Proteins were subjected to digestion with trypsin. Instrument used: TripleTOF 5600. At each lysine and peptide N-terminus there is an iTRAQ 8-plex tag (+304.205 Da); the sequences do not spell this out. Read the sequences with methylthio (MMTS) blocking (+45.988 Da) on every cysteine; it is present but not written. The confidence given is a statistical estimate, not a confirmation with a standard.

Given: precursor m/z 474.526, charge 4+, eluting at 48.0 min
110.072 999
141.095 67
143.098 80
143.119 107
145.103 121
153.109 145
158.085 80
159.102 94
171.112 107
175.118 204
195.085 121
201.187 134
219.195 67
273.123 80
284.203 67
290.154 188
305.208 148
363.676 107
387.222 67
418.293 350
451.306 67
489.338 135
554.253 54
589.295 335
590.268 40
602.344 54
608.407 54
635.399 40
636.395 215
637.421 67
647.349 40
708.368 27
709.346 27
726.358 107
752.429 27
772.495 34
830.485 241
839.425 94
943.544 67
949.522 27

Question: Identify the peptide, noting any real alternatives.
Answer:
* LAFHGILLHGLEDR | 99%

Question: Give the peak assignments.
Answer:
110.072 → imm H
143.119 → internal GI-CO
171.112 → internal GI
175.118 → y1+
195.085 → internal HG
273.123 → y2-NH3+
363.676 → y6++
418.293 → b1+
489.338 → b2+
589.295 → y5+
608.407 → a3+
636.395 → b3+
726.358 → y6+
830.485 → b5+
839.425 → y7+

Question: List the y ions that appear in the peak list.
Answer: y1, y5, y6 and y7.

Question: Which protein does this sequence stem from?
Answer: Selenocysteine-specific elongation factor (EEFSEC, P57772), residues 444 to 457.

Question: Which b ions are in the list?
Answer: b1, b2, b3 and b5.

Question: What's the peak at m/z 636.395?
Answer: The ion b3+ accounts for m/z 636.395: the first 3 residues (LAF), charge 1+.